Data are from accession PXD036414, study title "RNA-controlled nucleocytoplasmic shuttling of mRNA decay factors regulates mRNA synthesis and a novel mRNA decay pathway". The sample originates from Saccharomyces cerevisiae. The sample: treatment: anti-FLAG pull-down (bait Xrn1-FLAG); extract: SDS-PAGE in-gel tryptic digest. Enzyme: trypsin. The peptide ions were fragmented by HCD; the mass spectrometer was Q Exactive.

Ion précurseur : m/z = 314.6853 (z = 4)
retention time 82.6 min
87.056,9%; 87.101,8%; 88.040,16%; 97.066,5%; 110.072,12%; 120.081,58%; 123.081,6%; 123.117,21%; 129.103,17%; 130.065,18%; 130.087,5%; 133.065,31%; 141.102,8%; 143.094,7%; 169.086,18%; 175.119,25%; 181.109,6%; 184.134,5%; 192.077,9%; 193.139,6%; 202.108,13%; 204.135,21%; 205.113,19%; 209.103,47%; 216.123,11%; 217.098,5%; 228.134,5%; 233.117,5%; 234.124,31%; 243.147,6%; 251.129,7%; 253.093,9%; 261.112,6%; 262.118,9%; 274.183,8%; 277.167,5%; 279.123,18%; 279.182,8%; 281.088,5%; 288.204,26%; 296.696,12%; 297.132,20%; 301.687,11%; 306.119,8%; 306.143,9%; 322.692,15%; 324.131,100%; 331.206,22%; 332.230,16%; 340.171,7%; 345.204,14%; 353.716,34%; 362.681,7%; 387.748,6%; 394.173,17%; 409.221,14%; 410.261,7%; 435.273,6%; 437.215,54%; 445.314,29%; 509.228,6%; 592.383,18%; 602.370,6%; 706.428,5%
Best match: AHDLLNFIK(+57.02)K
Certainty: 70%
Lower-ranked matches: anything else (prob. 30%)
Labelled peaks:
87.056,9% "imm N"; 87.101,8% "none"; 88.040,16% "imm D"; 97.066,5% "none"; 110.072,12% "imm H"; 120.081,58% "imm F"; 123.081,6% "none"; 123.117,21% "none"; 129.103,17% "y(1)-H2O"; 130.065,18% "none"; 130.087,5% "y(1)-NH3"; 133.065,31% "none"; 141.102,8% "none"; 143.094,7% "none"; 169.086,18% "none"; 175.119,25% "none"; 181.109,6% "a(2)"; 184.134,5% "none"; 192.077,9% "none"; 193.139,6% "none"; 202.108,13% "none"; 204.135,21% "none"; 205.113,19% "none"; 209.103,47% "b(2)"; 216.123,11% "none"; 217.098,5% "none"; 228.134,5% "int(LN)"; 233.117,5% "none"; 234.124,31% "int(NF-CO)"; 243.147,6% "none"; 251.129,7% "none"; 253.093,9% "int(HD)"; 261.112,6% "none"; 262.118,9% "int(NF)"; 274.183,8% "none"; 277.167,5% "none"; 279.123,18% "none"; 279.182,8% "none"; 281.088,5% "none"; 288.204,26% "none"; 296.696,12% "y(4)²⁺"; 297.132,20% "none"; 301.687,11% "none"; 306.119,8% "b(3)-H2O"; 306.143,9% "none"; 322.692,15% "none"; 324.131,100% "b(3)"; 331.206,22% "none"; 332.230,16% "y(2)"; 340.171,7% "none"; 345.204,14% "y(5)-NH3²⁺"; 353.716,34% "y(5)²⁺"; 362.681,7% "none"; 387.748,6% "none"; 394.173,17% "none"; 409.221,14% "a(4)"; 410.261,7% "y(6)²⁺"; 435.273,6% "none"; 437.215,54% "b(4)"; 445.314,29% "y(3)"; 509.228,6% "none"; 592.383,18% "y(4)"; 602.370,6% "none"; 706.428,5% "y(5)"